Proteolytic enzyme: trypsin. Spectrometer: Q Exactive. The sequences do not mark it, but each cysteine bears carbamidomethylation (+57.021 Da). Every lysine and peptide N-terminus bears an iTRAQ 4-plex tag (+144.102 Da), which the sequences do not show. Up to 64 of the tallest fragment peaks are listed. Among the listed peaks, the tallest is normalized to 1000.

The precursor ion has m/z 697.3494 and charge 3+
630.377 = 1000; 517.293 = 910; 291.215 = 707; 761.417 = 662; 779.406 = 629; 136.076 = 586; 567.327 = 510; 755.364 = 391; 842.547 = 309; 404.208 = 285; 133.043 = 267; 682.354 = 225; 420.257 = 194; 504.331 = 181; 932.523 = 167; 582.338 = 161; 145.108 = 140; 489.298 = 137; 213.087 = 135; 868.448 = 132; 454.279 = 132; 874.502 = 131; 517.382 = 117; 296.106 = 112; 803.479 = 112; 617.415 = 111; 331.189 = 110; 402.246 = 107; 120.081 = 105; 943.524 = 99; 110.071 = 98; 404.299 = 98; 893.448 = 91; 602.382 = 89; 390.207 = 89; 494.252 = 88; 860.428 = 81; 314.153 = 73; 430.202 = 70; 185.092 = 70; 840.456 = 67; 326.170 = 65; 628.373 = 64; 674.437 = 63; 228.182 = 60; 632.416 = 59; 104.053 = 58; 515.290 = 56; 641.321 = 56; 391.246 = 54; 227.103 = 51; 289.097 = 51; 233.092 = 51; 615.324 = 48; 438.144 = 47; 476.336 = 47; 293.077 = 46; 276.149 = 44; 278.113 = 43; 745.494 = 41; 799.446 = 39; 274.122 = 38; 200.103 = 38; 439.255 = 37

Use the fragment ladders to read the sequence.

The precursor m/z of 697.3494 at charge 3+ translates to a neutral mass of 2089.026 Da.

The y ladder begins at 19.018 (water plus a proton) and is read from the C-terminus:
y1 291.215: +272.197 = K(+144.10)
y2 420.257: +129.042 = E
y3 567.327: +147.070 = F
y4 682.354: +115.027 = D
y5 779.406: +97.052 = P
y6 893.448: +114.042 = N
Subtract the last y ion from the whole peptide (MH+): 1196.59 = an unresolved gap

b series, N-terminal end first, starting from the mass of a proton (1.007):
b1 276.149: +275.142 = M with the terminal +144.10
b2 404.208: +128.059 = Q
b3 517.293: +113.085 = L/I
b4 630.377: +113.084 = L/I
b5 761.417: +131.040 = M
b6 874.502: +113.085 = L/I

Across the two ladders, b 874.502 to the complement of y 893.448: 323.09 = a mass that would fit C(+57.02) + Y

The steps fix MQLLML[323.09]NPDFEK, where a mass stands for residues that they leave open. Each L may be isoleucine.

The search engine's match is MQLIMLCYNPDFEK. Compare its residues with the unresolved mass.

C[Carbamidomethyl]Y weighs 323.094, for the gap of 323.09.
Peptide mass: 2089.029 Da (calculated).

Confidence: confident, 99%
Matched peaks: 630.377 b4, 517.293 b3, 291.215 y1, 761.417 b5, 779.406 y5, 136.076 imm(Y), 567.327 y3, 404.208 b2, 133.043 imm(C(cam)), 682.354 y4, 420.257 y2, 145.108 intact tag, 489.298 a3, 213.087 int. PD, 874.502 b6, 402.246 y2-H2O, 120.081 imm(F), 893.448 y6, 602.382 a4, 390.207 y5^2, 185.092 int. PD-CO, 104.053 imm(M), 438.144 int. CYN, 276.149 b1, 278.113 int. YN, 274.122 int. LC